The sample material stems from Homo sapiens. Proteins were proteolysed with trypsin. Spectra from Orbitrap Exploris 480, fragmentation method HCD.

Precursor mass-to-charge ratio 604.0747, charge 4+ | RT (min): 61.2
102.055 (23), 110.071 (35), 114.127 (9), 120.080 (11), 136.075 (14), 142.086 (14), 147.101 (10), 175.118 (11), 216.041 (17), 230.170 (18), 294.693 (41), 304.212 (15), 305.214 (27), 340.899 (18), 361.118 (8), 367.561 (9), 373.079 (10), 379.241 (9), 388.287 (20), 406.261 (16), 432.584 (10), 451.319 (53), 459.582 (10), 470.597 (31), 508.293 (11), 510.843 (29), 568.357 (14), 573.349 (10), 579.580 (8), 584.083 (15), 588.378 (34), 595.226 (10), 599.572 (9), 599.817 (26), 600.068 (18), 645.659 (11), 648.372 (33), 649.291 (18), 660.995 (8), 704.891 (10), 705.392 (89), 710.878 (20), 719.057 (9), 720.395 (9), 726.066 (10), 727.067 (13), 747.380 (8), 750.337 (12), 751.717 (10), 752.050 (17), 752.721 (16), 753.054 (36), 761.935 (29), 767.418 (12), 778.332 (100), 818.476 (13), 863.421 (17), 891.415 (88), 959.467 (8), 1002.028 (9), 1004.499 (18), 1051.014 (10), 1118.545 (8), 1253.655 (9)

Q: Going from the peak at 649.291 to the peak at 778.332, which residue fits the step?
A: The gap comes to 129.041. The residue that fits is glutamate (E), residue mass 129.043.

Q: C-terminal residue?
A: That is lysine (K).

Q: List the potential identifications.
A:
1) [+304.2071]-TY[+79.9663]ELLNC[+57.0215]DK[+304.2071]HK[+304.2071] - 0.99

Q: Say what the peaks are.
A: [(102.055, "imm E"), (110.071, "imm H"), (136.075, "imm Y"), (216.041, "imm Y(ph)"), (294.693, "y2(2+)"), (305.214, "tag ion"), (340.899, "y3(3+)"), (373.079, "internal Y[+79.9663]E"), (379.241, "y4(3+)"), (406.261, "b1"), (432.584, "y5(3+)"), (451.319, "y1"), (470.597, "y6(3+)"), (508.293, "y7(3+)"), (510.843, "y3(2+)"), (568.357, "y4(2+)"), (579.580, "precursor-H3PO4(4+)"), (588.378, "y2"), (599.572, "precursor-H2O(4+)"), (599.817, "precursor-NH3(4+)"), (600.068, "precursor-NH3(4+)+i"), (648.372, "y5(2+)"), (649.291, "b2"), (705.392, "y6(2+)"), (750.337, "a3"), (761.935, "y7(2+)"), (778.332, "b3"), (818.476, "y8(2+)"), (863.421, "a4"), (891.415, "b4"), (1004.499, "b5"), (1118.545, "b6")]

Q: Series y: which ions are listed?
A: y1, y2, y3, y4, y5, y6, y7 and y8.

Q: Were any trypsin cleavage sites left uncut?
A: 1; cleavage was missed after K9.